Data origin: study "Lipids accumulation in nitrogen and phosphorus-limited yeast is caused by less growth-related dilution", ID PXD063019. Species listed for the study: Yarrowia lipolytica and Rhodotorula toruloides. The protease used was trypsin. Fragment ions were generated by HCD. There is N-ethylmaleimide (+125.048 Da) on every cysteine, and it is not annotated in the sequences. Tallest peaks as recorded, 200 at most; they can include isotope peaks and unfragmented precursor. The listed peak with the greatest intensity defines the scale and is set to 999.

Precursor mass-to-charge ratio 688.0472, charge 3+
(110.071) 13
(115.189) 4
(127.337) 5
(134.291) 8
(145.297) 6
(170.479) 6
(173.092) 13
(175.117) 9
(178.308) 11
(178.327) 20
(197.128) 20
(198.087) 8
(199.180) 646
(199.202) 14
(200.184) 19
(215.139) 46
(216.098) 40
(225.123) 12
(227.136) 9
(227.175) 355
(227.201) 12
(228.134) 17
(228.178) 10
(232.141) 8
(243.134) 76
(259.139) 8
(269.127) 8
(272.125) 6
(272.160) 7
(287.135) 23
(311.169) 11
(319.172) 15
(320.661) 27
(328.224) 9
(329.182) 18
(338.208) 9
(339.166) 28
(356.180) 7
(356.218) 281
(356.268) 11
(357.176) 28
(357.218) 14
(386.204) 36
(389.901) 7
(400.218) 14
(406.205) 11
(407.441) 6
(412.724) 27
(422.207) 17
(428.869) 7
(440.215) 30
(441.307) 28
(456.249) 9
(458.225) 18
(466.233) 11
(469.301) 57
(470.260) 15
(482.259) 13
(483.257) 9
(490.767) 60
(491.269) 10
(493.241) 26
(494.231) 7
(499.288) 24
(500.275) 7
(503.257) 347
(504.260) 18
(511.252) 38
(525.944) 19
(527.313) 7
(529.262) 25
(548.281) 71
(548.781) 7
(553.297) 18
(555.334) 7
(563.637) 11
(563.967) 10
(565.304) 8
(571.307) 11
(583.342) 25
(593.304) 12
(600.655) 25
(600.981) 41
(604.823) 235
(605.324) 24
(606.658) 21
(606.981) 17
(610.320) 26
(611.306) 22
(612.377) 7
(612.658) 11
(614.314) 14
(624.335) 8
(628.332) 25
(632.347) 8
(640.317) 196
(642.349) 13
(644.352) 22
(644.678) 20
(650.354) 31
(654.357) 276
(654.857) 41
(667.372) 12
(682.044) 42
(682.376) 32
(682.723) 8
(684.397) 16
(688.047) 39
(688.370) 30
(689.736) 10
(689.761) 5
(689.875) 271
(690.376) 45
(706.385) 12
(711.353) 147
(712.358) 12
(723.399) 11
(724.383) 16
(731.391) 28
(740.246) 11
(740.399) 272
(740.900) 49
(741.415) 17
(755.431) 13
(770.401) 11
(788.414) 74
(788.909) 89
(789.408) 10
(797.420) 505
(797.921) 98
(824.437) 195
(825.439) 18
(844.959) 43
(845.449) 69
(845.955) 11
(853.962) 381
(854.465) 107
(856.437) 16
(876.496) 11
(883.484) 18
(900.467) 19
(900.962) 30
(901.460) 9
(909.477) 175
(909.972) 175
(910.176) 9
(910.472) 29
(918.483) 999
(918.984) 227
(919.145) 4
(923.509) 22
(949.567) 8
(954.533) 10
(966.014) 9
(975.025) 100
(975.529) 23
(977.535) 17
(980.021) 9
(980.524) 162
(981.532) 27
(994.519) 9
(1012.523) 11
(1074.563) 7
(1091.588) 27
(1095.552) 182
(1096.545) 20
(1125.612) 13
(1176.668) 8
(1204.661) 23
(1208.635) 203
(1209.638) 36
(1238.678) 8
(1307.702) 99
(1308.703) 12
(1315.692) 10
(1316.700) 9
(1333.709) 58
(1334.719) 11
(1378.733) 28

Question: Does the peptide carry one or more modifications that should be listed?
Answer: None to report.

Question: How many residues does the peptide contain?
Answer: Length: 20 residues.

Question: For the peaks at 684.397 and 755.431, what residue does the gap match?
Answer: Measured gap 71.034 versus residue mass 71.037: a match to alanine (A).

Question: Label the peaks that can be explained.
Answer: {"175.12": "y1 +R", "232.14": "y2 +G", "319.17": "y3 +S", "406.21": "y4 +S", "503.26": "y5 +P", "640.32": "y6 +H", "320.66": "y6++", "711.35": "y7 +A", "356.18": "y7++", "824.44": "y8 +L", "412.72": "y8++", "923.51": "y9 +V", "980.52": "y10 +G", "490.77": "y10++", "1095.55": "y11 +D", "548.28": "y11++", "1208.64": "y12 +L", "604.82": "y12++", "1307.70": "y13 +V", "654.36": "y13++", "1378.73": "y14 +A", "689.88": "y14++", "740.40": "y15++ +T", "797.42": "y16++ +N", "853.96": "y17++ +L", "918.48": "y18++ +E", "612.66": "y18+++", "975.03": "y19++ +I", "650.35": "y19+++", "227.18": "b2 +II", "356.22": "b3 +E", "469.30": "b4 +L", "583.34": "b5 +N", "684.40": "b6 +T", "755.43": "b7 +A", "731.39": "y15-H2O++", "788.41": "y16-H2O++", "788.91": "y16-NH3++", "844.96": "y17-H2O++", "845.45": "y17-NH3++", "909.48": "y18-H2O++", "966.01": "y19-H2O++", "338.21": "b3-H2O", "667.37": "b6-NH3", "949.57": "b9-H2O", "199.18": "a2", "328.22": "a3", "441.31": "a4", "682.04": "p-H2O+++", "688.05": "p+++", "173.09": "internal TA", "198.09": "internal NT-H2O", "215.14": "internal IE-CO", "216.10": "internal NT", "225.12": "internal IE-H2O", "228.13": "internal LN", "243.13": "internal IE", "269.13": "internal NTA-H2O", "272.13": "internal DGV", "272.16": "internal TAV", "287.14": "internal NTA", "311.17": "internal LNT-H2O", "329.18": "internal LNT", "339.17": "internal ELN-H2O", "357.18": "internal ELN", "386.20": "internal NTAV", "400.22": "internal LNTA", "458.23": "internal ELNT", "470.26": "internal IELN", "110.07": "H immonium", "200.18": "a2 M+1", "228.18": "b2 M+1", "357.22": "b3 M+1", "491.27": "y10++ M+1", "504.26": "y5 M+1", "548.78": "y11++ M+1", "605.32": "y12++ M+1", "654.86": "y13++ M+1", "682.38": "p-H2O+++ M+1", "690.38": "y14++ M+1", "712.36": "y7 M+1", "740.90": "y15++ M+1", "789.41": "y16-NH3++ M+1", "797.92": "y16++ M+1", "825.44": "y8 M+1", "845.96": "y17-NH3++ M+1", "854.47": "y17++ M+1", "909.97": "y18-H2O++ M+1", "910.47": "y18-H2O++ M+2", "918.98": "y18++ M+1", "975.53": "y19++ M+1", "981.53": "y10 M+1", "1209.64": "y12 M+1", "1308.70": "y13 M+1"}

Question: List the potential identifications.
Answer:
1. IIELNTAVLDGVLAHPSSGR, 0.99